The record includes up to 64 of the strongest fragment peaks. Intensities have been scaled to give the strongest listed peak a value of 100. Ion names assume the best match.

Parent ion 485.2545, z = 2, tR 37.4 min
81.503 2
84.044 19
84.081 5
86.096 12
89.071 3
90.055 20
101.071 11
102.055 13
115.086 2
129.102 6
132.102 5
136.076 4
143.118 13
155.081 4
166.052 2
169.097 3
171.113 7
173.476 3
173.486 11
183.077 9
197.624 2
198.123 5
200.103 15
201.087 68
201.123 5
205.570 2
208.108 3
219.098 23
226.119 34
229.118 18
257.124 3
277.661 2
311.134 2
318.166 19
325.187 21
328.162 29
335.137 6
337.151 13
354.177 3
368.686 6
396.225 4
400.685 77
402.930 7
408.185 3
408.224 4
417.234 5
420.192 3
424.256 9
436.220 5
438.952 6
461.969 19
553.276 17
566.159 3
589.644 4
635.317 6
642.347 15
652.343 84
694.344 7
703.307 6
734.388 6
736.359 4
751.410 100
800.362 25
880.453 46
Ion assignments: 84.044 imm E-H2O | 90.055 y1 | 101.071 imm Q | 102.055 imm E | 183.077 b2-NH3 | 198.123 int QP-CO | 200.103 b2 | 201.087 y2-H2O | 201.123 int VE-CO | 219.098 y2 | 226.119 int QP | 229.118 int VE | 257.124 int QQ | 311.134 b3-NH3 | 318.166 y3 | 325.187 int PQV | 328.162 b3 | 354.177 int QQP | 408.185 b4-NH3 | 417.234 y4 | 424.256 int PQVV | 553.276 b5 | 635.317 b6-NH3 | 642.347 y6 | 652.343 b6 | 734.388 b7-NH3 | 751.410 b7 | 880.453 b8
Plausible peptides:
- AQQPQVVEA: 99%
Mods: none | Calculated mass: 968.4927 Da | Intensity explained: 68% | Protein's organism: Homo sapiens | Observed mass: 968.494 Da | Residues the ladder does not order: A1-Q2, P4-Q5

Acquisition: Derived from Homo sapiens. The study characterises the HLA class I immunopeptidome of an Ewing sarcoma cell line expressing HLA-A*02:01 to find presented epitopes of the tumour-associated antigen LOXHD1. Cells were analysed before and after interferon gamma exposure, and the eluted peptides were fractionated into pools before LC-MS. Sample details: run type: fraction series; strain: SK-N-MC expressing HLA-A*02:01; material: cells; health: Ewing sarcoma; treatment: untreated; extract: HLA class I peptides (bb7.2 immunoprecipitation); fraction: 10. There was no protease digestion in this experiment. The mass spectrometer used for acquisition was Orbitrap Fusion.